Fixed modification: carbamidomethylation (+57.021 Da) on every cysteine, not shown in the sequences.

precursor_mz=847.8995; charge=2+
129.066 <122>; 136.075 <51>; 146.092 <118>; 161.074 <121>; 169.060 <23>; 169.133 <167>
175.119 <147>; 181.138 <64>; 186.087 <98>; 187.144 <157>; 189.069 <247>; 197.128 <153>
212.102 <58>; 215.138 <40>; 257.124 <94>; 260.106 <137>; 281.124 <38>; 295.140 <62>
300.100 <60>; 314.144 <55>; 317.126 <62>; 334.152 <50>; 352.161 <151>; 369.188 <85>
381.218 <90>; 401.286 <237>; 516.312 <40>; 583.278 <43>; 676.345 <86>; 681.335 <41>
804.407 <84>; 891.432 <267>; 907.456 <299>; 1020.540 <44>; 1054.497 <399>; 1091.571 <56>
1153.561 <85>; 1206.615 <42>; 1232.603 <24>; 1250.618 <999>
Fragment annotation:
129.066  internal AG
136.075  imm. Y
161.074  a2
169.133  internal PV-CO
175.119  y1
186.087  internal GQ
189.069  b2
197.128  internal PV
257.124  internal AGQ
260.106  b3
317.126  b4
401.286  y3
516.312  y4
676.345  y5
804.407  y6
891.432  y7
1054.497  y8
1153.561  y9
1232.603  y10-H2O
1250.618  y10
Call: GMAGQPVYSQCDLIR
Chance of being right: 0.99
PTMs: only the fixed ones
Elemental formula: C71H115N21O23S2
Precursor error: -4.2 ppm
Intensity explained: 70%
Cleavages seen: 12 of 14
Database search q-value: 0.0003
Measured neutral mass: 1693.784 Da

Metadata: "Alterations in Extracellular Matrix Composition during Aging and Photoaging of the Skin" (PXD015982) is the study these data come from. Sample source (organism): Homo sapiens. Conditions of this sample: material: skin, forearm (sun-exposed). Proteolytic enzyme: trypsin. Analysis was carried out on LTQ Orbitrap Velos.